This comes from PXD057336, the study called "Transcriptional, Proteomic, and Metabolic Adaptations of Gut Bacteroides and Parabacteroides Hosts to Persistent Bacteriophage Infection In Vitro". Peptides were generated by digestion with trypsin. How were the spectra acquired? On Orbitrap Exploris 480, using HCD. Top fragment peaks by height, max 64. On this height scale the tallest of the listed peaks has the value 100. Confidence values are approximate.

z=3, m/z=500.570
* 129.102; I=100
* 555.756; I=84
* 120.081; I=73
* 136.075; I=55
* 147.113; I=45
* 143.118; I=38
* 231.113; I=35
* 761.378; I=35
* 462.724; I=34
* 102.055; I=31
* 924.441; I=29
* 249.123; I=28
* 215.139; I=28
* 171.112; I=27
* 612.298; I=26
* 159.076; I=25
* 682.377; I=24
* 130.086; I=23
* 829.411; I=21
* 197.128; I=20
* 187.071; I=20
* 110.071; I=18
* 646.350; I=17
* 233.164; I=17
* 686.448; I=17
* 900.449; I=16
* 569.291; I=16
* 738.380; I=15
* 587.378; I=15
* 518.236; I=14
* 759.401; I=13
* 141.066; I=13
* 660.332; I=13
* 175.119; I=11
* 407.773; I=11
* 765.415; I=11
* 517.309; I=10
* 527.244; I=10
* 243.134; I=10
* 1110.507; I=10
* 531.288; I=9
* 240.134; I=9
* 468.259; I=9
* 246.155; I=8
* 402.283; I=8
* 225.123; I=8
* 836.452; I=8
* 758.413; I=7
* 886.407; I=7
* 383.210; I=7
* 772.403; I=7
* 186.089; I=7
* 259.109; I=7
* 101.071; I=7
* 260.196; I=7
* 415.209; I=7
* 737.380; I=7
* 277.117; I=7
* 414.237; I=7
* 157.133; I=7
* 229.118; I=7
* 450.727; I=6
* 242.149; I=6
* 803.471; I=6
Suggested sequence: EFLGEYDEDRVK [0.99]
Formula: C66H98N16O24 | Intensity explained: 56% | Backbone bonds with an ion: 9 of 11 | Observed mass: 1498.688 Da | Order not fixed by the main ion series: E1-F2, R10-V11
Annotation:
129.10	y1-18
555.76	y9^2
120.08	imm F
136.08	imm Y
147.11	y1
761.38	y6
462.72	y7^2
102.06	a1
924.44	y7
249.12	a2
612.30	y10^2
159.08	GE-28 internal
130.09	y1-17
187.07	GE internal
646.35	y5
518.24	y8-18^2
517.31	y4
527.24	y8^2
1110.51	y9
402.28	y3
259.11	b2-18
277.12	b2
Likely interfering peptide: VAM(+15.99)LSFSTK, charge 2, m/z 500.26; its peaks: b2 171.11, y5 569.29, y6 682.38, y7 829.41, y8 900.45